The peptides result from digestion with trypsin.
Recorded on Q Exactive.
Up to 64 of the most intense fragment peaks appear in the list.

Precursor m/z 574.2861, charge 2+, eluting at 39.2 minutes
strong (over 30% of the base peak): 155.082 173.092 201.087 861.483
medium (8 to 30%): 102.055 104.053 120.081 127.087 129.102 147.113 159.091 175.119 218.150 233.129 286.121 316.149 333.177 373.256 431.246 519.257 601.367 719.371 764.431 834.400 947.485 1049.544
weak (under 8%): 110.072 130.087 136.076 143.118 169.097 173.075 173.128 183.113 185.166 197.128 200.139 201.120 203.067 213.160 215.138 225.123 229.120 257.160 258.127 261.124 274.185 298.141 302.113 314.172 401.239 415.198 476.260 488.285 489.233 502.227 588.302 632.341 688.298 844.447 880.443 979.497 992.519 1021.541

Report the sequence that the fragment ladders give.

Taking the precursor at m/z 574.2861 with its charge of 2+, we get a neutral mass of 1146.558 Da.

The y series is read from the C-terminus and starts from water plus a proton (19.018):
y1 147.113: +128.095 = K
y2 218.150: +71.037 = A
y3 333.177: +115.027 = D
y4 519.257: +186.080 = W
y5 632.341: +113.084 = L/I
y6 719.371: +87.030 = S
y7 834.400: +115.029 = D
y8 947.485: +113.085 = L/I
Gap between the last y ion and the whole peptide (MH+): 200.08 = possibly A + E (order not shown)

b series, read from the N-terminus, beginning at a proton (1.007):
b2 201.087: +200.080 = possibly A + E (order not shown)
b3 314.172: +113.085 = L/I

So far the sequence reads {200.080}LDSLWDAK, with masses in place of the unread parts. Read L as L or I.

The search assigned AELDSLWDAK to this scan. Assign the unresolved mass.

AE accounts for the 200.080 gap (calc. 200.080).
Its calculated mass is 1146.556 Da, and the precursor gives 1146.558.

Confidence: 99%
Interpreted peaks: 102.055 (imm. E); 129.102 (y1-H2O); 130.087 (y1-NH3); 147.113 (y1); 159.091 (imm. W); 173.092 (a2); 200.139 (y2-H2O); 201.087 (b2); 218.150 (y2); 314.172 (b3); 316.149 (y3-NH3); 333.177 (y3); 415.198 (internal LWD); 502.227 (y4-NH3); 519.257 (y4); 632.341 (y5); 719.371 (y6); 834.400 (y7); 947.485 (y8)